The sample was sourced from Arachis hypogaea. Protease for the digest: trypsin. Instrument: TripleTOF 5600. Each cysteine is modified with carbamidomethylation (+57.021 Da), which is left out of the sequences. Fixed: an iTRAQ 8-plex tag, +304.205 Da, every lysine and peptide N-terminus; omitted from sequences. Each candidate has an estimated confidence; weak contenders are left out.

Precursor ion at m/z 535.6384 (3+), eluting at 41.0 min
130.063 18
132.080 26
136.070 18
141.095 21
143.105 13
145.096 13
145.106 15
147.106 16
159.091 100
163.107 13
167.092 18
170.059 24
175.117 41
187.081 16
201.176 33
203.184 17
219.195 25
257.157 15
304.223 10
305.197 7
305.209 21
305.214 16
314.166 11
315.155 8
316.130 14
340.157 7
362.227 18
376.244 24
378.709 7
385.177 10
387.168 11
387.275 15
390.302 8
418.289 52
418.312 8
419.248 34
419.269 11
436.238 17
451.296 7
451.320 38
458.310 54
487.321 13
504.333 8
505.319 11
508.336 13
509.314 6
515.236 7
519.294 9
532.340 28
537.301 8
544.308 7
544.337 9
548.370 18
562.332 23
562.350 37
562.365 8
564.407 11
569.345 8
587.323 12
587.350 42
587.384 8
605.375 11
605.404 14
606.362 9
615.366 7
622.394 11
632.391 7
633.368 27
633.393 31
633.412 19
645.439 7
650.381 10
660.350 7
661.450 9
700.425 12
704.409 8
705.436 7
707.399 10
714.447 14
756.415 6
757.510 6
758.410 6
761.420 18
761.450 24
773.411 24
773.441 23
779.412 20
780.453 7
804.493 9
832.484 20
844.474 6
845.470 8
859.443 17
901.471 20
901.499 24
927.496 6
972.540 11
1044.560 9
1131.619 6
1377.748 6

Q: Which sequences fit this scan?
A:
* LSGAAGAWEAIVR - near certain

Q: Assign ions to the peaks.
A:
ion	m/z
W immonium	159.09
y1	175.12
y2-NH3	257.16
tag ion	305.21
y6-NH3++	378.71
internal AWE	387.17
y3	387.28
a1	390.30
b1	418.29
y4	458.31
b2-H2O	487.32
b2	505.32
b3-H2O	544.34
b3	562.35
y5-H2O	569.35
y5	587.35
b4-H2O	615.37
b4	633.39
y6-NH3	756.42
b6	761.45
y6	773.44
a7	804.49
b7	832.48
y7	844.47
y8	901.50
y9	972.54

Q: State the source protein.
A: CDK5RAP3-like protein (Ahy_A02g007606, A0A445ED64), residues 114 to 126 (not unique: other genes encoding it, 1).

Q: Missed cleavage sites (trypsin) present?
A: No.

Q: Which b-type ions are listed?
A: b1, b2, b3, b4, b6 and b7.